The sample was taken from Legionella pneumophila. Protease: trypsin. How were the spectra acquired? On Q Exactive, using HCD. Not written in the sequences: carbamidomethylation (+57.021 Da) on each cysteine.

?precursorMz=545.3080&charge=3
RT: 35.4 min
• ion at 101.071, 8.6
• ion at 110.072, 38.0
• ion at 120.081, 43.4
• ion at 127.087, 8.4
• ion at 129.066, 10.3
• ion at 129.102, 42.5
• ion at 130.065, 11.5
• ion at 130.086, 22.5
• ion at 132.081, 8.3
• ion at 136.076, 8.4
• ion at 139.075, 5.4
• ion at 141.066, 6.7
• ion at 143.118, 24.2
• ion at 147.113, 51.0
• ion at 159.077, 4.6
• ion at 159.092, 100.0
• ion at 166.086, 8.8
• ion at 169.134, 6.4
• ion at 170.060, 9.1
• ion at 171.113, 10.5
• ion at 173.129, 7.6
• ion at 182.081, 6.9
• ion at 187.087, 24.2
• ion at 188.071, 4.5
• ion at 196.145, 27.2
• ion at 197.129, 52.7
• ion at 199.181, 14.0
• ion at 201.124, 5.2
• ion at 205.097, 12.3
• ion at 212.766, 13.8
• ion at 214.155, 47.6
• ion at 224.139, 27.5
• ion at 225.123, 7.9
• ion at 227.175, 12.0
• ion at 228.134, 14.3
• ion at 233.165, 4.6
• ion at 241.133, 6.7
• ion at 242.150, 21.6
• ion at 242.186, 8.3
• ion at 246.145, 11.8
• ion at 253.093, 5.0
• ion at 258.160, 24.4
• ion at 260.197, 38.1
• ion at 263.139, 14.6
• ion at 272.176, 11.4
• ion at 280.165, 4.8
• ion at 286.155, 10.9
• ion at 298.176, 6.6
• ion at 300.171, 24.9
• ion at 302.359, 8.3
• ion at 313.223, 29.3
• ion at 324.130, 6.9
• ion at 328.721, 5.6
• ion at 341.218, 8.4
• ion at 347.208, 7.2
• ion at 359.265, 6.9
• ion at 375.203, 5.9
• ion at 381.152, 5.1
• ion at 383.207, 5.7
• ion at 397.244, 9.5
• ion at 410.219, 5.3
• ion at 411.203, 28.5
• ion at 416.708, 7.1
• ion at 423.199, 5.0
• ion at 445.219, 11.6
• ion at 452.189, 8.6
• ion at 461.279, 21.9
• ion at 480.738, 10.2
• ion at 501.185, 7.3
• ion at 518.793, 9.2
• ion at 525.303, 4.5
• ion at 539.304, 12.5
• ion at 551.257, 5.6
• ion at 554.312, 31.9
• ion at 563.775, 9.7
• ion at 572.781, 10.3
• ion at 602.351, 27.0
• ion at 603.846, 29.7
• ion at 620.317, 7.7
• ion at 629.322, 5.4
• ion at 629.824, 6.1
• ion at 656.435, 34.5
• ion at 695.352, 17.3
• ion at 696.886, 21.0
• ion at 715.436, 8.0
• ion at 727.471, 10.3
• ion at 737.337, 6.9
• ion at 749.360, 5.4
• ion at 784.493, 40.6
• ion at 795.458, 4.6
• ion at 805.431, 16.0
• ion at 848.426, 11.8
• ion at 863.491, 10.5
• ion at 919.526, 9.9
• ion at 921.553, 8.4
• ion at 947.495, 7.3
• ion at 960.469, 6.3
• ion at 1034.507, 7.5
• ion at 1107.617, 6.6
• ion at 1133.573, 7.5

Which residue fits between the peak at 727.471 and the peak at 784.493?
The peaks are 57.022 apart, matching glycine (G) with residue mass 57.021.

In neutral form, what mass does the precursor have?
It comes to 1632.902 Da, via (m/z − 1.00728) × 3.

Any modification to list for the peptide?
The answer is no.

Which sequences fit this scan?
QLWVADHGAPSLVLK
Estimated confidence: 0.99

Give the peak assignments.
101.071 = a1 | 110.072 = imm H | 129.066 = internal GA | 129.102 = y1-H2O | 130.086 = y1-NH3 | 143.118 = internal VA-CO | 147.113 = y1 | 159.092 = imm W | 171.113 = internal VA | 173.129 = internal SL-CO | 201.124 = internal SL | 214.155 = a2 | 224.139 = b2-H2O | 225.123 = b2-NH3 | 242.150 = b2 | 242.186 = y2-H2O | 253.093 = internal DH | 258.160 = internal WV-CO | 260.197 = y2 | 272.176 = internal LW-CO | 280.165 = internal PSL-H2O | 286.155 = internal WV | 298.176 = internal PSL | 300.171 = internal LW | 324.130 = internal ADH | 328.721 = y6(2+) | 359.265 = y3 | 381.152 = internal ADHG | 397.244 = internal PSLV | 410.219 = b3-H2O | 411.203 = b3-NH3 | 416.708 = b7-H2O(2+) | 423.199 = internal VADH | 445.219 = b8-H2O(2+) | 461.279 = y9(2+) | 480.738 = b9-H2O(2+) | 518.793 = y10(2+) | 539.304 = precursor-H2O(3+) | 554.312 = y11(2+) | 572.781 = b11-H2O(2+) | 603.846 = y12(2+) | 629.322 = b12-H2O(2+) | 629.824 = b12-H2O(2+) iso1 | 656.435 = y6 | 695.352 = b6-H2O | 696.886 = y13(2+) | 727.471 = y7 | 784.493 = y8 | 921.553 = y9 | 960.469 = b9-H2O | 1107.617 = y11

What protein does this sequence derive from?
Outer membrane protein assembly factor BamB (bamB, Q5X521), residues 173 to 187.

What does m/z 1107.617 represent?
m/z 1107.617 is identified as y11, representing the last 11 residues (ADHGAPSLVLK), charge 1+.

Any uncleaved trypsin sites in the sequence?
None.

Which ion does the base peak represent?
The peak at m/z 159.092 is the ion imm W, which here means the immonium ion of tryptophan.